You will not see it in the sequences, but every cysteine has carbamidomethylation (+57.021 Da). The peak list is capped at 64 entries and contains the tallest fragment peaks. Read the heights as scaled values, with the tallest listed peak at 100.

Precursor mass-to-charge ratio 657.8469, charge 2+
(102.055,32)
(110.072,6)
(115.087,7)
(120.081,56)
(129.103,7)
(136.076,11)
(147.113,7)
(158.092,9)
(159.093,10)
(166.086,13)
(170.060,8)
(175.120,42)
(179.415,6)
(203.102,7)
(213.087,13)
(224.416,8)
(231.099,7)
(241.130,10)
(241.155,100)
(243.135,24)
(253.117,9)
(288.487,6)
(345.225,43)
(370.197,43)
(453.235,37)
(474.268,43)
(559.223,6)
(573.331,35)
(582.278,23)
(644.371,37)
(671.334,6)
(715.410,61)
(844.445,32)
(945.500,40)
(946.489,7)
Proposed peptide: (fo)-VLETEAAVEGLR
Confidence: probable
PTMs: formylation on the N-terminus; Monoisotopic mass: 1313.6827 Da; Matched intensity: 77%; Measured neutral mass: 1313.679 Da; Residues the ladder does not order: V1-L2, G10-L11
Explained peaks:
(102.055,32) imm E
(110.072,6) none
(115.087,7) none
(120.081,56) none
(129.103,7) none
(136.076,11) none
(147.113,7) none
(158.092,9) y1-NH3
(159.093,10) none
(166.086,13) none
(170.060,8) none
(175.120,42) y1
(179.415,6) none
(203.102,7) int ET-CO
(213.087,13) int ET-H2O
(224.416,8) none
(231.099,7) int ET
(241.130,10) none
(241.155,100) b2
(243.135,24) int LE
(253.117,9) none
(288.487,6) none
(345.225,43) y3
(370.197,43) b3
(453.235,37) b4-H2O
(474.268,43) y4
(559.223,6) none
(573.331,35) y5
(582.278,23) b5-H2O
(644.371,37) y6
(671.334,6) none
(715.410,61) y7
(844.445,32) y8
(945.500,40) y9
(946.489,7) none

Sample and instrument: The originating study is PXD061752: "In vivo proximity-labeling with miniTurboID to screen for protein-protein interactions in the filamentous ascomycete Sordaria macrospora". Organism: Sordaria macrospora. Sample conditions: material: mycelium, biotin affinity-enriched proteins; medium: Biomalt maize medium. Peptides were generated by digestion with trypsin. What were the spectra measured on? Q Exactive HF. Multiply charged fragments may be listed at their singly charged m/z, since the data were charge-deconvoluted.